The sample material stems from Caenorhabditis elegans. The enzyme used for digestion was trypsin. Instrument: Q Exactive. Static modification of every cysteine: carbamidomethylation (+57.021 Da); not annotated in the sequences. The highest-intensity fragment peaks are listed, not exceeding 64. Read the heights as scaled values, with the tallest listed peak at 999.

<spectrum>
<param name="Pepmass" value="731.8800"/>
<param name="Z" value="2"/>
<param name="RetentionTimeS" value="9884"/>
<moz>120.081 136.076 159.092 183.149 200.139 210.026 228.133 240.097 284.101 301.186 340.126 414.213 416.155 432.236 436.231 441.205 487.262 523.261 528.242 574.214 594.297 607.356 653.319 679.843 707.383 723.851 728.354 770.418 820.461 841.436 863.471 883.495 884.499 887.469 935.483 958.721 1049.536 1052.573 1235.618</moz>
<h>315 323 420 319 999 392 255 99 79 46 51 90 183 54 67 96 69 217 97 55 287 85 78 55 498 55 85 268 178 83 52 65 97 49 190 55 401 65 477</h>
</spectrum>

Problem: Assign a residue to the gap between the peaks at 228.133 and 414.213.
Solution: The residue matching the gap of 186.080 is tryptophan (W), residue mass 186.079.

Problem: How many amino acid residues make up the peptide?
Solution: 13 residues in total.

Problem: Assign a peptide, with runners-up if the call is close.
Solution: NIWNDILASGFGR 0.99

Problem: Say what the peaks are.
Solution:
- immonium F, 120.081
- immonium W, 159.092
- a2, 200.139
- b2, 228.133
- b3, 414.213
- internal WND, 416.155
- y4, 436.231
- y5, 523.261
- y6, 594.297
- y7, 707.383
- y8, 820.461
- y10, 1049.536
- y11, 1235.618